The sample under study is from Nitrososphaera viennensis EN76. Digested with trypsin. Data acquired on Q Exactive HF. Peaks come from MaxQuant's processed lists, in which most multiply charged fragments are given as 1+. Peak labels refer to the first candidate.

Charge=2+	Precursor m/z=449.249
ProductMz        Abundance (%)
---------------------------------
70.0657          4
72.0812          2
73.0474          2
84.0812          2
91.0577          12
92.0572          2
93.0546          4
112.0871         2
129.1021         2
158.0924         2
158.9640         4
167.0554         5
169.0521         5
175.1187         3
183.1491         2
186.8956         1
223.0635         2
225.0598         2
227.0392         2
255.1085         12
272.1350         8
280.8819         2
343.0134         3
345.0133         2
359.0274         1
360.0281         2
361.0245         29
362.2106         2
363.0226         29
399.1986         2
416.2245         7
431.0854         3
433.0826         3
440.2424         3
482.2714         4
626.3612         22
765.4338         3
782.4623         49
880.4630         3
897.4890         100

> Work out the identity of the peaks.
y1: 175.1187
y4: 416.2245
y6: 626.3612
y7: 782.4623
b2: 272.1350
b4: 482.2714
y1-NH3: 158.0924
y4-NH3: 399.1986
y7-NH3: 765.4338
b2-NH3: 255.1085
precursor-H2O^2: 440.2424
precursor: 897.4890
immonium P: 70.0657
immonium R-NH3: 112.0871

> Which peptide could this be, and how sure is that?
DRPIPSGR
Certainty: almost certain

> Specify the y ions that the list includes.
y1, y4, y6 and y7.